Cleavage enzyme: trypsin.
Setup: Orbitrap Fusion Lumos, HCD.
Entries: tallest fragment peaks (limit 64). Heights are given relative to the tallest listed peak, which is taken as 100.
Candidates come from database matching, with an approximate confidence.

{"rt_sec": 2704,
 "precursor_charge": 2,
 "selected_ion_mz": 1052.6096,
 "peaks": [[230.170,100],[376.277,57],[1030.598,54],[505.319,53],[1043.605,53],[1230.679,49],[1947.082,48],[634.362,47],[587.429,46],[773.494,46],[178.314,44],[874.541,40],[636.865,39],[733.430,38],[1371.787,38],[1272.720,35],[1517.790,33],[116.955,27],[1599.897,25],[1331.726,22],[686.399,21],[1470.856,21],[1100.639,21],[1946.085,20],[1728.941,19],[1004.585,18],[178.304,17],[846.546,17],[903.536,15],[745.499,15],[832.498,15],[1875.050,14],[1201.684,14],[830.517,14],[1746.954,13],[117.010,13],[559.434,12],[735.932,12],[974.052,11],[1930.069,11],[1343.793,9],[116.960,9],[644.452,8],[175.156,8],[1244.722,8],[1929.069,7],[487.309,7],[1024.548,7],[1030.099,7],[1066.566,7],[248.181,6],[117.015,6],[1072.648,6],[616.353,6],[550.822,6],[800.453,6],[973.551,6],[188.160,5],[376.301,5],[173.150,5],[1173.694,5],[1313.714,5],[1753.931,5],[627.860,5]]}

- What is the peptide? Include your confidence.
  #1 [+229.1629]-K[+229.1629]GETPETAVVEEK[+229.1629]: 0.99

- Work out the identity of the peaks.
  intact tag: 230.170
y1: 376.277
y2-18: 487.309
y2: 505.319
b6(2+): 550.822
a1: 559.434
b1: 587.429
y3-18: 616.353
b8-18(2+): 627.860
y3: 634.362
b8(2+): 636.865
b2: 644.452
b9(2+): 686.399
y4: 733.430
b10(2+): 735.932
a3: 745.499
b3: 773.494
b11(2+): 800.453
y5: 832.498
a4: 846.546
b4: 874.541
y6: 903.536
y7: 1004.585
parent-18(2+): 1043.605
a6: 1072.648
b6: 1100.639
a7: 1173.694
b7: 1201.684
y9: 1230.679
a8: 1244.722
b8: 1272.720
y10-18: 1313.714
y10: 1331.726
a9: 1343.793
b9: 1371.787
b10: 1470.856
y12: 1517.790
b11: 1599.897
b12: 1728.941

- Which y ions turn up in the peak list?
  y1, y2, y3, y4, y5, y6, y7, y9, y10 and y12.

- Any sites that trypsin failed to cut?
  The enzyme failed to cut after K1, giving a count of 1.